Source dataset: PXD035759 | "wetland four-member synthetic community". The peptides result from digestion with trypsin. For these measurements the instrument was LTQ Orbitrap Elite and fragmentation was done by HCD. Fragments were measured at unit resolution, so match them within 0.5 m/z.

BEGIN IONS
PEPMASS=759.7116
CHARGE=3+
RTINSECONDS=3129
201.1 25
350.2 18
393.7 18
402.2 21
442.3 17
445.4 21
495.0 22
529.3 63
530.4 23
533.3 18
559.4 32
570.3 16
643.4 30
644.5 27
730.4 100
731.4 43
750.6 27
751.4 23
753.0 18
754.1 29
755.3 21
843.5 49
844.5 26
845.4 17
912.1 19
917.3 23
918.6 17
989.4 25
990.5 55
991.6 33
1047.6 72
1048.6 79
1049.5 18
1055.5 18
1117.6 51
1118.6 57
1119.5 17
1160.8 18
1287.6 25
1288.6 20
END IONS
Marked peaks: [(529.3, "y5"), (643.4, "y6 +N"), (730.4, "y7 +S"), (843.5, "y8 +L"), (990.5, "y9 +F"), (1047.6, "y10 +G"), (402.2, "b3 +YTH"), (533.3, "b4 +M"), (917.3, "b8"), (495.0, "b9++ +A"), (1117.6, "b10 +E"), (559.4, "b10++"), (1287.6, "b12 +IG"), (1048.6, "y20-H2O++"), (754.1, "p-H2O+++"), (530.4, "y5 M+1"), (731.4, "y7 M+1"), (844.5, "y8 M+1"), (991.6, "y9 M+1"), (1288.6, "b12 M+1")]
Sequence: YTHMPSSLAEIGFLSNPGDLK, secure
Modifications: none; Calculated mass: 2276.1147 Da; Precursor mass error: -0.8 ppm; Matched intensity: 65%; Bonds covered: 11 of 20; From protein: Cell wall hydrolase/autolysin (Ccel_1350, B8I1A6); Species: Ruminiclostridium cellulolyticum; Measured neutral mass: 2276.113 Da; Order not fixed by the main ion series: Y1-H3, P5-L8, P17-K21